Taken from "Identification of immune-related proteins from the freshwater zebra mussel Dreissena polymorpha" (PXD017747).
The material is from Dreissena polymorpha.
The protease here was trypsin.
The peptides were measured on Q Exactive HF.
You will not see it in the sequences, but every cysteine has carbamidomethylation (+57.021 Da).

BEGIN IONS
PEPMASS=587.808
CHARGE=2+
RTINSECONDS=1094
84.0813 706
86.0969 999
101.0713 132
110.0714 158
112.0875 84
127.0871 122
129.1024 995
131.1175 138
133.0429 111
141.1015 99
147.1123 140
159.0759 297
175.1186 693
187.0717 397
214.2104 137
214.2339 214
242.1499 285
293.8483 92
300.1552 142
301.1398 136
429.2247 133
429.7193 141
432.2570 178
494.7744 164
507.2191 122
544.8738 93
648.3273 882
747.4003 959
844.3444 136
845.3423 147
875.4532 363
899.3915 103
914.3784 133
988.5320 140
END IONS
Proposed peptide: GELQVSEKER [99%]
Protein's organism: Dreissena polymorpha
Observed mass: 1173.601 Da
Fragment annotation:
K-NH3 immonium 84.08
L/I immonium 86.10
Q immonium 101.07
R-NH3 immonium 112.09
a2 159.08
y1 175.12
b2 187.07
internal LQ 242.15
b3 300.16
y7-H2O 2+ 429.22
y7-NH3 2+ 429.72
y3 432.26
y8 2+ 494.77
y5 648.33
y6 747.40
y7 875.45
y8 988.53